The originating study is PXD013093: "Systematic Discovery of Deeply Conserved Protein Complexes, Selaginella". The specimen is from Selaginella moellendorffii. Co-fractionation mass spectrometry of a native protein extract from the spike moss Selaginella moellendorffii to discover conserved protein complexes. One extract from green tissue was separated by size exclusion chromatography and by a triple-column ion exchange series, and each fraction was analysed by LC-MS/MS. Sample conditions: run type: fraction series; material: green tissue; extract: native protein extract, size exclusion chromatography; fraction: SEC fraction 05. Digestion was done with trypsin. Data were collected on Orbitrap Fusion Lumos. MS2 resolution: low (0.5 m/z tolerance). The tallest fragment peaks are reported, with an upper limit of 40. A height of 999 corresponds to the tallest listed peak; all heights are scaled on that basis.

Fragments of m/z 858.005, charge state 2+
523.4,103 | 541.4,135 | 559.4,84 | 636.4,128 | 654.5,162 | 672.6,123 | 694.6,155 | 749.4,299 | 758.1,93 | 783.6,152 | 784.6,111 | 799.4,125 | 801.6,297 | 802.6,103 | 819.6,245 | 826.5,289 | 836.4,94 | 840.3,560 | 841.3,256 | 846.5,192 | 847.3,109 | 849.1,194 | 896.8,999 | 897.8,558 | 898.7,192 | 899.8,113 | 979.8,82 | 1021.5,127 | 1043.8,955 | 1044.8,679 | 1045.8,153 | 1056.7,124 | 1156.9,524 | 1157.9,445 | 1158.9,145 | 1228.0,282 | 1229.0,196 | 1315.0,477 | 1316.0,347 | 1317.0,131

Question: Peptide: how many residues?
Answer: 16 amino acid residues.

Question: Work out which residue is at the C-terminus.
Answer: K, that is, lysine.

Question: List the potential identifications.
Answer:
1. ISTVSAIM[Oxidation]PVLELVVK	firm

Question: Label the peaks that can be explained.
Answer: 541.4 b6-H2O, 559.4 b6, 654.5 b7-H2O, 672.6 b7, 758.1 y14²⁺, 801.6 b8-H2O or y15²⁺, 819.6 b8, 849.1 precursor-H2O²⁺, 896.8 y8, 897.8 y8+i, 1043.8 y9, 1044.8 y9+i, 1156.9 y10, 1157.9 y10+i, 1228.0 y11, 1229.0 y11+i, 1315.0 y12, 1316.0 y12+i